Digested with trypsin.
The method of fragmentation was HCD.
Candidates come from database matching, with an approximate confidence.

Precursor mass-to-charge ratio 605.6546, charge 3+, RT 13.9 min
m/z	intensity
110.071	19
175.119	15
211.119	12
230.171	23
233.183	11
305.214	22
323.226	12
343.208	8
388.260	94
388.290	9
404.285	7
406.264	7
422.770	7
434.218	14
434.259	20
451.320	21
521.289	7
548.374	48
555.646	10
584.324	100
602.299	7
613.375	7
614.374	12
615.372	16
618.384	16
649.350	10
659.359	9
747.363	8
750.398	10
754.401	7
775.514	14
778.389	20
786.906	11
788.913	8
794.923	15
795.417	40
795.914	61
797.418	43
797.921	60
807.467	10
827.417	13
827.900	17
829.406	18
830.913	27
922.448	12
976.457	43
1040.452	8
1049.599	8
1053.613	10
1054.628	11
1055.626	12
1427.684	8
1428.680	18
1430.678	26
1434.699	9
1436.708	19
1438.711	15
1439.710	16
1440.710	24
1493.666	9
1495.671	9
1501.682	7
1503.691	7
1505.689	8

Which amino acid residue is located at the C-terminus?
Lysine, symbol K.

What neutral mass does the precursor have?
Subtract 1.00728 from the m/z and multiply the result by 3: 1813.942 Da.

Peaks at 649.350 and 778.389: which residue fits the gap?
The observed gap, 129.039, agrees with the residue mass of glutamate (E), 129.043.

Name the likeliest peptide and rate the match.
[TMTpro]-ESQEM[Oxidation]DARPK[TMTpro] (prob. 0.99)

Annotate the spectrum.
intact tag: 305.214
y4++: 388.260
a1: 406.264
b1: 434.259
y1: 451.320
b2: 521.289
y2: 548.374
parent-CH4SO+++: 584.324
b3: 649.350
a4: 750.398
y4: 775.514
b4: 778.389
b6-CH4SO: 976.457
b6: 1040.452

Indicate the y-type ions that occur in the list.
y1, y2 and y4.